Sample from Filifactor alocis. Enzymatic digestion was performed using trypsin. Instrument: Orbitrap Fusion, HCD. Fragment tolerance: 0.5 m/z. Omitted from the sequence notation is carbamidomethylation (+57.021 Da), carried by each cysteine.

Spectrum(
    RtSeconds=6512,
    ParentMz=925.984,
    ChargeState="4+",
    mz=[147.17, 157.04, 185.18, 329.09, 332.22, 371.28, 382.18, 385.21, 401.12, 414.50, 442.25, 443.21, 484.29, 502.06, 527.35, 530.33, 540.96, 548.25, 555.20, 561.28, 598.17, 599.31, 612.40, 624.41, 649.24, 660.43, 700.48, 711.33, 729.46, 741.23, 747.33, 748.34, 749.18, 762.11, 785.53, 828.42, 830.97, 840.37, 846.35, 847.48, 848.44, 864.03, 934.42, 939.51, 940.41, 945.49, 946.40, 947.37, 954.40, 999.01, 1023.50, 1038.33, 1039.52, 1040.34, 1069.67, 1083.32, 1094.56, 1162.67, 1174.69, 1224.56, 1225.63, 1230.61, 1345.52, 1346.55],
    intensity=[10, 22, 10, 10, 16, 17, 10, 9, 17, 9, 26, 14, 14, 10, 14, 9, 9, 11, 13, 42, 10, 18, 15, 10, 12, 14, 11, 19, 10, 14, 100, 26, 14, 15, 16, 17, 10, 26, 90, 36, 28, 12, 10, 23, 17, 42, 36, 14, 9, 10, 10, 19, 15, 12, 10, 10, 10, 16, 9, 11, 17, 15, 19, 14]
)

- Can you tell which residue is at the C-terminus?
  That is lysine (K).

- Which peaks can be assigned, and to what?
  [(747.33, "y7"), (846.35, "y8"), (561.28, "y5"), (945.49, "y9"), (847.48, "y8 isotope"), (840.37, "b9"), (442.25, "b5 or y4-H2O"), (748.34, "y7 isotope"), (939.51, "b10"), (157.04, "a2"), (1345.52, "y13"), (711.33, "b8"), (940.41, "b10 isotope"), (371.28, "b4"), (828.42, "y8-H2O"), (332.22, "y3"), (1230.61, "y12"), (612.40, "b7"), (660.43, "y6"), (1346.55, "y13 isotope"), (555.20, "b6"), (1224.56, "b12"), (185.18, "b2"), (147.17, "y1")]

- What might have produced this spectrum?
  {"AIADALGVEVVWNQENLTATFIDGDIVVSVTQNAK": "99%"}

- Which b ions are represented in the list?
  b2, b4, b6, b7, b8, b9, b10 and b12.

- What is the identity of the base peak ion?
  Peak at m/z 747.33, assigned y7: the last 7 residues (SVTQNAK), charge 1+.

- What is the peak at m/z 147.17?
  The identity of the m/z 147.17 peak is y1: the last residue (K), charge 1+.